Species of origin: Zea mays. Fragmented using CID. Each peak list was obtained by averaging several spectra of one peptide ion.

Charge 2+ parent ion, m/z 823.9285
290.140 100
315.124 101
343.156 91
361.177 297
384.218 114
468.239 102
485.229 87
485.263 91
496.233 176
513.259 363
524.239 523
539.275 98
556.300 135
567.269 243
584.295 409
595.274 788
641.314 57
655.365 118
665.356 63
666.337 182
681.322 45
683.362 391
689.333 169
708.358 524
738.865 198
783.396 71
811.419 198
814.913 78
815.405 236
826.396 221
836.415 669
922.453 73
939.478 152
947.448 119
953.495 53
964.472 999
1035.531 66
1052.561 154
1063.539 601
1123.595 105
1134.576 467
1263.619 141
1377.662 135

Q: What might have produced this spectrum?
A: GIVNEAVQQIAYADR
Probability: 99%

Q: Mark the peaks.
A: 290.14 -> y2, 315.12 -> NEA internal, 343.16 -> VNE internal, 361.18 -> y3, 384.22 -> b4, 485.26 -> a5, 496.23 -> b5-NH3, 513.26 -> b5, 524.24 -> y4, 556.30 -> a6, 567.27 -> b6-NH3, 584.30 -> b6, 595.27 -> y5, 655.37 -> a7, 665.36 -> b7-H2O, 666.34 -> b7-NH3, 683.36 -> b7, 689.33 -> y12²⁺, 708.36 -> y6, 738.87 -> y13²⁺, 811.42 -> b8, 814.91 -> precursor-H2O²⁺, 815.41 -> precursor-NH3²⁺, 836.42 -> y7, 922.45 -> b9-NH3, 939.48 -> b9, 947.45 -> y8-NH3, 964.47 -> y8, 1035.53 -> b10-NH3, 1052.56 -> b10, 1063.54 -> y9, 1123.60 -> b11, 1134.58 -> y10, 1263.62 -> y11, 1377.66 -> y12

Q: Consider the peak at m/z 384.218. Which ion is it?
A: m/z 384.218 is b4: the first 4 residues (GIVN), charge 1+.